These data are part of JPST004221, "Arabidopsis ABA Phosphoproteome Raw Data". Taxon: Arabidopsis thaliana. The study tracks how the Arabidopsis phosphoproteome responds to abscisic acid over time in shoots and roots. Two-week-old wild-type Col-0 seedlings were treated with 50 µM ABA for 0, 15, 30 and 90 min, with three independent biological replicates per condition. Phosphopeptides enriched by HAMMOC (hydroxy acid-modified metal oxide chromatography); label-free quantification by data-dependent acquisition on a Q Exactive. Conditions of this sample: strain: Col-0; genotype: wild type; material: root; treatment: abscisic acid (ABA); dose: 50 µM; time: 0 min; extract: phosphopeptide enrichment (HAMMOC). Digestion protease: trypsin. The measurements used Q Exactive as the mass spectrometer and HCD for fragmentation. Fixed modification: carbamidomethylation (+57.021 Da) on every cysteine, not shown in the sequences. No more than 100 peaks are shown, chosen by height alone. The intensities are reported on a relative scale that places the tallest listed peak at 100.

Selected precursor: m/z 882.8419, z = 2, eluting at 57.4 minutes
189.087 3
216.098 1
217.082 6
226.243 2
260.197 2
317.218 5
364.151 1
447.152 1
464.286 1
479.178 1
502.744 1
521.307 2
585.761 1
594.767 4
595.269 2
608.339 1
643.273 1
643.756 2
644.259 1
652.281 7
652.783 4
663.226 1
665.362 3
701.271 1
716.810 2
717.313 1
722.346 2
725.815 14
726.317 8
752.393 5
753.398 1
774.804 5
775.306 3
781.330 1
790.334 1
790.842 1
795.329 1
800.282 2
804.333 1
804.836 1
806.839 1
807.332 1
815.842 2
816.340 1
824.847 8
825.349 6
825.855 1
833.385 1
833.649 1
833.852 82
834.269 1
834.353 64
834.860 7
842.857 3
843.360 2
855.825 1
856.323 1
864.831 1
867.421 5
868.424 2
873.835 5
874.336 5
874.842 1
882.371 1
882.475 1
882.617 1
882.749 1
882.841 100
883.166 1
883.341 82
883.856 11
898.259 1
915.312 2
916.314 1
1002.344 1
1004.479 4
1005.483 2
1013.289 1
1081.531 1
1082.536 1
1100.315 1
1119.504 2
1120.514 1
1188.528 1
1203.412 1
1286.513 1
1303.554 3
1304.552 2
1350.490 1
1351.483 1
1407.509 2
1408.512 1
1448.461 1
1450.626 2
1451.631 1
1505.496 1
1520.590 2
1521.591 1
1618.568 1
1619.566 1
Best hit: SEFDS[Phospho]DHDSGSGFGLK
Posterior probability: 0.99
Lower-ranked matches: -
Modifications: phosphorylation on S5
Monoisotopic mass: 1763.6676 Da
Precursor error: +0.9 ppm
Bond coverage: 14 of 15
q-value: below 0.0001
Residues the ladder does not order: S1-E2
What each peak is:
a2: 189.09
b2: 217.08
y2: 260.20
y3: 317.22
b3: 364.15
y4: 464.29
b4: 479.18
y10++: 502.74
y5: 521.31
y12-H3PO4++: 594.77
y12-H3PO4++ isotope: 595.27
y6: 608.34
y12++: 643.76
y12++ isotope: 644.26
y13-H3PO4++: 652.28
y13-H3PO4++ isotope: 652.78
b6-H3PO4: 663.23
y7: 665.36
y13++: 701.27
y14-H3PO4++: 725.82
y14-H3PO4++ isotope: 726.32
y8: 752.39
y8 isotope: 753.40
y14++: 774.80
y14++ isotope: 775.31
y15-H3PO4++: 790.33
y15-H3PO4++ isotope: 790.84
b7-H3PO4: 800.28
prec-H3PO4++: 833.85
prec-H3PO4++ isotope: 834.35
prec-H3PO4++ 2nd isotope: 834.86
y9: 867.42
y9 isotope: 868.42
prec-H2O++: 873.84
prec-H2O++ isotope: 874.34
prec-H2O++ 2nd isotope: 874.84
prec++: 882.84
prec++ isotope: 883.34
b7: 898.26
b8-H3PO4: 915.31
b8-H3PO4 isotope: 916.31
b9-H3PO4: 1002.34
y10: 1004.48
y10 isotope: 1005.48
b8: 1013.29
b9: 1100.32
y11: 1119.50
y11 isotope: 1120.51
y12-H3PO4: 1188.53
b12-H3PO4: 1203.41
y12: 1286.51
y13-H3PO4: 1303.55
y13-H3PO4 isotope: 1304.55
b13-H3PO4: 1350.49
b13-H3PO4 isotope: 1351.48
b14-H3PO4: 1407.51
b14-H3PO4 isotope: 1408.51
b13: 1448.46
y14-H3PO4: 1450.63
y14-H3PO4 isotope: 1451.63
b14: 1505.50
b15-H3PO4: 1520.59
b15-H3PO4 isotope: 1521.59
b15: 1618.57
b15 isotope: 1619.57